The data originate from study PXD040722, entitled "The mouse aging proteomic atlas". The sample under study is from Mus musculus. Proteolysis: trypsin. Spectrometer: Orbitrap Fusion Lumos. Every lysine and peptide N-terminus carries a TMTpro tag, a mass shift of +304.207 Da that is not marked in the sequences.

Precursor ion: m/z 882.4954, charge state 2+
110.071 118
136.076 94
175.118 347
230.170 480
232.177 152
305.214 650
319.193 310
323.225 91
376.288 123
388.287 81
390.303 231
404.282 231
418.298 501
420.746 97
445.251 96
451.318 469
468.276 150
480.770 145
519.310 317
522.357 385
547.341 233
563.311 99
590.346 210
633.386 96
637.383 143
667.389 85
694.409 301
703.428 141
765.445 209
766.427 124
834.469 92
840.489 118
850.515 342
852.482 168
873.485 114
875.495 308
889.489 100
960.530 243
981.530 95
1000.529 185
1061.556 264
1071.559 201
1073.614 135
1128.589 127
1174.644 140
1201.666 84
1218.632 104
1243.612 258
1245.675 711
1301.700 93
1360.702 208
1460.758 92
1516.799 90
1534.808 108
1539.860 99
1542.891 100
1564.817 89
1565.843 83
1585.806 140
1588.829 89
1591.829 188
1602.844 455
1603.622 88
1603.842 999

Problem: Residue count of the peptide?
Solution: 14 residues.

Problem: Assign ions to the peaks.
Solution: 175.118 [y1 +R], 563.311 [y5], 875.495 [y8 +ALQ], 1061.556 [y10 +GE], 1174.644 [y11 +L], 1245.675 [y12 +A], 1360.702 [y13 +D], 404.282 [b1 +V], 519.310 [b2 +D], 590.346 [b3 +A], 703.428 [b4 +L], 889.489 [b6 +GE], 960.530 [b7 +A], 1073.614 [b8 +L], 1201.666 [b9 +Q], 376.288 [a1], 873.485 [parent-H2O^2], 305.214 [tag ion]

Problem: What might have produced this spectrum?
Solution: VDALGEALQTTVSR
Match probability: 0.99

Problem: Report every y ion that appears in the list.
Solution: y1, y5, y8, y10, y11, y12 and y13.